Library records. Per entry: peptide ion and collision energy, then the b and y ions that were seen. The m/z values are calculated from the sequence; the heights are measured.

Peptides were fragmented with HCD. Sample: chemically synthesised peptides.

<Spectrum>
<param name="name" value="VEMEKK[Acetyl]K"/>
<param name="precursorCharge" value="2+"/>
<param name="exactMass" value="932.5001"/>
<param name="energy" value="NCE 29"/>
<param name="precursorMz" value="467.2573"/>
<masses>147.113 229.118 317.218 353.202 417.723 445.313 574.356 705.396 834.439</masses>
<heights>56 80 24 27 46 10 22 100 29</heights>
<ann>"y1" "b2" "y2" "y5^2" "y6^2" "y3" "y4" "y5" "y6"</ann>
</Spectrum>

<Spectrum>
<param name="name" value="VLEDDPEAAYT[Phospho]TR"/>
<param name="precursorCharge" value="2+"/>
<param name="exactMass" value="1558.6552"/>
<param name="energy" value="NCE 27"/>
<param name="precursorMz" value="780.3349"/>
<masses>175.119 213.160 342.202 457.181 494.710 572.256 620.244 674.259 691.281 762.318 798.352 869.389 940.426 988.414 1103.441 1218.467 1347.510 1460.594</masses>
<heights>5 58 16 5 12 37 21 6 19 21 4 6 6 100 26 33 33 4</heights>
<ann>"y1" "b2" "b3" "y3" "y8^2" "b5" "y4" "y11^2" "y5" "y6" "b7" "b8" "b9" "y8" "y9" "y10" "y11" "y12"</ann>
</Spectrum>

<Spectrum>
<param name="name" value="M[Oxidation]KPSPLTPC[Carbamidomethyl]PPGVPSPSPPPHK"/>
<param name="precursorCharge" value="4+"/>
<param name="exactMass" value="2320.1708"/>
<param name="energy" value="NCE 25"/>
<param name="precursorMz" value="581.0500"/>
<masses>147.113 191.116 276.138 279.141 288.169 335.683 380.211 386.207 423.727 431.903 460.222 472.253 478.277 514.749 517.598 563.275 575.330 598.825 647.351 662.362 670.359 689.846 727.366 759.415 771.407 775.893 826.417 846.447 943.500 1028.490 1293.695</masses>
<heights>6 2 4 2 4 2 31 20 2 7 3 38 3 5 24 2 14 6 100 5 18 5 7 20 44 38 3 4 12 4 2</heights>
<ann>"y1" "y3^2" "b2" "b5^2" "y5^2" "b6^2" "y7^2" "b7^2" "y8^2" "y13^3" "b4" "y9^2" "y4" "b9^2" "y15^3" "b10^2" "y5" "y12^2" "y13^2" "y6" "b6" "b13^2" "y14^2" "y7" "b7" "y15^2" "y16^2" "y8" "y9" "b9" "y13"</ann>
</Spectrum>

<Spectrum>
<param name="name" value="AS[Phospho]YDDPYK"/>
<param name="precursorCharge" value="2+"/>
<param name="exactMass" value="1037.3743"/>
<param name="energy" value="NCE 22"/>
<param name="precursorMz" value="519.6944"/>
<masses>147.113 239.043 407.229 522.256 632.160 637.283 800.346 967.344</masses>
<heights>26 16 100 13 9 41 37 14</heights>
<ann>"y1" "b2" "y3" "y4" "b5" "y5" "y6" "y7"</ann>
</Spectrum>

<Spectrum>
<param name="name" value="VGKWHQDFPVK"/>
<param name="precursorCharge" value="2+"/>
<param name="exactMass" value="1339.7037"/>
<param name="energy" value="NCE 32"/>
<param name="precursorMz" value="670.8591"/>
<masses>147.113 157.097 246.181 285.192 343.234 426.212 471.271 490.302 499.746 528.767 548.272 592.814 597.806 605.329 608.330 621.325 733.388 736.389 851.416 870.447 998.484 1056.526</masses>
<heights>100 4 7 10 46 4 31 53 13 10 21 26 7 11 21 30 21 6 29 59 29 38</heights>
<ann>"y1" "b2" "y2" "b3" "y3" "b7^2" "b4" "y4" "b8^2" "y8^2" "b9^2" "y9^2" "b10^2" "y5" "b5" "y10^2" "y6" "b6" "b7" "y7" "b8" "y8"</ann>
</Spectrum>

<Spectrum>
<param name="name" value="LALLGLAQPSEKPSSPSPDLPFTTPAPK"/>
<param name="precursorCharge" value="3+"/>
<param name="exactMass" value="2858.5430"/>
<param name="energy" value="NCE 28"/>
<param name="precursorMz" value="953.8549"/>
<masses>147.113 185.128 244.166 298.213 411.297 412.255 429.740 468.318 513.303 581.402 592.322 614.351 652.439 684.364 727.880 780.498 819.922 858.472 883.970 971.556 1040.533 1104.563 1140.081 1183.636 1196.623 1225.134 1270.668 1281.676 1338.218 1367.721 1454.753 1638.837 1766.932</masses>
<heights>2 41 23 69 7 33 5 36 4 14 10 6 16 6 5 12 5 46 10 17 100 7 37 24 14 46 5 10 2 24 4 39 2</heights>
<ann>"y1" "b2" "y2" "b3" "b4" "y4" "y8^2" "b5" "y5" "b6" "y11^2" "y6" "b7" "y13^2" "y14^2" "b8" "y16^2" "y8" "y17^2" "y9" "y20^2" "y21^2" "y22^2" "y11" "y23^2" "y24^2" "y12" "y25^2" "y26^2" "y13" "y14" "y16" "y17"</ann>
</Spectrum>

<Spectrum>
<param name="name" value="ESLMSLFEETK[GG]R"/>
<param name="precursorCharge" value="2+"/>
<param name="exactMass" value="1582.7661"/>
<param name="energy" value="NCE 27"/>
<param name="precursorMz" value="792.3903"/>
<masses>175.119 217.082 330.166 417.257 461.206 462.233 518.305 548.238 562.291 627.811 647.347 661.323 684.353 727.869 776.390 923.458 1036.542 1066.476 1123.574 1254.615 1367.699</masses>
<heights>8 6 27 6 6 2 15 6 4 10 23 7 13 3 47 100 37 2 82 28 3</heights>
<ann>"y1" "b2" "b3" "y2" "b4" "y6^2" "y3" "b5" "y8^2" "y9^2" "y4" "b6" "y10^2" "y11^2" "y5" "y6" "y7" "b9" "y8" "y9" "y10"</ann>
</Spectrum>

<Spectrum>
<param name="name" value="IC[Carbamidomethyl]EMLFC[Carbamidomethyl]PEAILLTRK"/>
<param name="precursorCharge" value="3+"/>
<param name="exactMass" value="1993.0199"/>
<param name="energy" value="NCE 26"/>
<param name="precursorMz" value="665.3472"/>
<masses>274.122 372.261 403.165 404.262 407.779 517.346 520.827 534.205 600.842 630.430 647.289 674.376 730.918 743.514 794.358 796.439 814.551 860.960 940.975 954.388 1040.646 1200.677 1251.521 1347.745</masses>
<heights>39 1 16 4 1 5 12 12 16 9 6 37 32 5 4 42 4 100 32 3 18 5 1 2</heights>
<ann>"b2" "y6^2" "b3" "y3" "y7^2" "y4" "y9^2" "b4" "y10^2" "y5" "b5" "y11^2" "y12^2" "y6" "b6" "y13^2" "y7" "y14^2" "y15^2" "b7" "y9" "y10" "b10" "y11"</ann>
</Spectrum>

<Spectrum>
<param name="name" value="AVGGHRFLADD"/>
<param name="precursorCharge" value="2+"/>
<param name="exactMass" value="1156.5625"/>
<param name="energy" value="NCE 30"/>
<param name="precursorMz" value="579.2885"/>
<masses>134.045 171.113 249.072 320.109 363.196 419.738 437.214 455.256 494.236 512.770 543.770 725.384 736.362 838.468 873.421 909.505 930.443 987.464</masses>
<heights>7 34 19 12 13 30 13 45 79 56 21 7 9 17 8 11 8 100</heights>
<ann>"y1" "b2" "y2" "y3" "b7^2" "b8^2" "y7^2" "b9^2" "y9^2" "b10^2" "y10^2" "b7" "y6" "b8" "y7" "b9" "y8" "y9"</ann>
</Spectrum>